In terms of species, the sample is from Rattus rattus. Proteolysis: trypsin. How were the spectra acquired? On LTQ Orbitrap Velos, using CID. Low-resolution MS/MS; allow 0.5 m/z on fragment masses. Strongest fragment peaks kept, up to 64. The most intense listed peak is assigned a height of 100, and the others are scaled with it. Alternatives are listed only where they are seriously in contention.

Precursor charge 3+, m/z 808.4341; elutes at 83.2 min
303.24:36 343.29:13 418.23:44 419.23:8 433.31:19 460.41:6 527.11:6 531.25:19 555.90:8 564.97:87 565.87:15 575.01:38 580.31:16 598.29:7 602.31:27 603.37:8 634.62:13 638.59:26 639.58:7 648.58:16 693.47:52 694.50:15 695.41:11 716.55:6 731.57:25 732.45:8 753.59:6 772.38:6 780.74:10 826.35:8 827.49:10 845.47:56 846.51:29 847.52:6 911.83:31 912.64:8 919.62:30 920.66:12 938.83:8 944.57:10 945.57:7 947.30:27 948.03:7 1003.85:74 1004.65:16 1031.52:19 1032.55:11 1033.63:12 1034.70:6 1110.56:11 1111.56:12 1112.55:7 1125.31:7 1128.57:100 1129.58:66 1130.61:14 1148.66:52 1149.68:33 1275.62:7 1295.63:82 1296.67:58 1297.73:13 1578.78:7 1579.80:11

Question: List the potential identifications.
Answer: (itraq8)-QFLILNDFPSVNEAIDQR
Confidence: 99%
Lower-ranked matches: -

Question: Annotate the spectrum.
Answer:
303.24	y2
418.23	y3
419.23	y3 iso1
433.31	b1
460.41	b5++
531.25	y4
555.90	y10-H2O++
564.97	y10++
575.01	b7++
580.31	b2
602.31	y5
603.37	y5 iso1
638.59	y11++
648.58	b8++
693.47	b3
694.50	b3 iso1
731.57	b10-H2O++ or y6
827.49	y7-H2O
845.47	y7
846.51	y7 iso1
911.83	b13++
919.62	b5
920.66	b5 iso1
944.57	y8
945.57	y8 iso1
947.30	b14++
1003.85	b15++
1031.52	y9
1032.55	y9 iso1
1033.63	b6
1034.70	b6 iso1
1110.56	y10-H2O
1111.56	y10-NH3
1112.55	y10-NH3 iso1
1125.31	b17++
1128.57	y10
1129.58	y10 iso1
1148.66	b7
1149.68	b7 iso1
1275.62	y11
1295.63	b8
1296.67	b8 iso1
1578.78	b11

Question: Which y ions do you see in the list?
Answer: y2, y3, y4, y5, y7, y8, y9, y10 and y11.

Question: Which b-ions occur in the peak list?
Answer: b1, b2, b3, b5, b6, b7, b8, b11, b13, b14, b15 and b17.

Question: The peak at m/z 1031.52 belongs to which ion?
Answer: The m/z 1031.52 peak is y9, meaning the last 9 residues (SVNEAIDQR), charge 1+.